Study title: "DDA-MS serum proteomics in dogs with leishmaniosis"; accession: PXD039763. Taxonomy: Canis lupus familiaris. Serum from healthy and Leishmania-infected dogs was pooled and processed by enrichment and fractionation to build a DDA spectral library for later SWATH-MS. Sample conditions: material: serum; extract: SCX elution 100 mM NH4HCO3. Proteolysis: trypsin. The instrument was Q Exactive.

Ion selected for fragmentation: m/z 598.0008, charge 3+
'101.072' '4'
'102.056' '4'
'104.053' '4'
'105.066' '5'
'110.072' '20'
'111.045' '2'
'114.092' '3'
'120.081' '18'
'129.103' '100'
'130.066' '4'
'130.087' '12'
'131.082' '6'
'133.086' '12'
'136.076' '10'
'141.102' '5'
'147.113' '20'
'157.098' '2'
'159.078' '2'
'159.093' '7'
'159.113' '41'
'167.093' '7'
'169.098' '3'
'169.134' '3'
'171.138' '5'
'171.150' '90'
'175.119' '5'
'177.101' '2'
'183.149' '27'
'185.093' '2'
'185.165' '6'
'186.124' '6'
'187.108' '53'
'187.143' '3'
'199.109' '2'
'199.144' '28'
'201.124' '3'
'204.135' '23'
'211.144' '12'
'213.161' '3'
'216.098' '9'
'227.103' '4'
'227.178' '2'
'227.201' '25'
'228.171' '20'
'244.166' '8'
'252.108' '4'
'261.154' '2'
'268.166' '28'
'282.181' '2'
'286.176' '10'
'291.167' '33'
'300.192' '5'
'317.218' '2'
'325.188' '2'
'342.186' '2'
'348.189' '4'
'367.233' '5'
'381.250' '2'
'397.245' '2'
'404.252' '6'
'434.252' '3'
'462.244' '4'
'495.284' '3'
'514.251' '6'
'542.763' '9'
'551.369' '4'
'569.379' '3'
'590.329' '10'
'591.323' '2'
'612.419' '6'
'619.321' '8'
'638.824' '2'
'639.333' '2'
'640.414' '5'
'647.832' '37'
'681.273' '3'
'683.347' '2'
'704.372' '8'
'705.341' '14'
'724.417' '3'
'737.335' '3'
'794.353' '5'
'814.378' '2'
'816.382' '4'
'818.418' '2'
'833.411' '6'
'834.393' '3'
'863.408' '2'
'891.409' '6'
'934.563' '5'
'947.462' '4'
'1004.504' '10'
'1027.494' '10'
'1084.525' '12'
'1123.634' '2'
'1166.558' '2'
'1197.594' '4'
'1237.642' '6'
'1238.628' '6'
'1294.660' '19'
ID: VVSVLPIGH[Carbamidomethyl]QDWLSGK
Est. probability: 0.90
Next best: none found
Modifications: carbamidomethylation on H9
Theoretical neutral mass: 1790.9679 Da
Precursor error: +7.1 ppm
Share of listed intensity explained: 65%
Bonds covered: 13 of 15
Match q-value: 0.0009
Residues whose order the peaks leave open: Q10-D11
Assigned peaks:
101.072 Imm-Q
110.072 Imm-H
129.103 y1-H2O
130.087 y1-NH3
147.113 y1
159.093 Imm-W
171.150 a2
183.149 int LP-CO
185.165 int VL-CO
186.124 y2-H2O
187.108 y2-NH3
199.144 b2
201.124 int LS
204.135 y2
211.144 int LP
213.161 int VL
252.108 int GH[Carbamidomethyl]
268.166 b3-H2O
282.181 int SVL-H2O
286.176 b3
291.167 y3
300.192 int SVL
367.233 b4-H2O
381.250 int LPIG
397.245 int SVLP
404.252 y4
462.244 int PIGH[Carbamidomethyl]
514.251 y8++
542.763 y9++
590.329 y5
638.824 y11-H2O++
647.832 y11++
704.372 y12++
816.382 y7-NH3
833.411 y7
1027.494 y8
1084.525 y9
1197.594 y10
1294.660 y11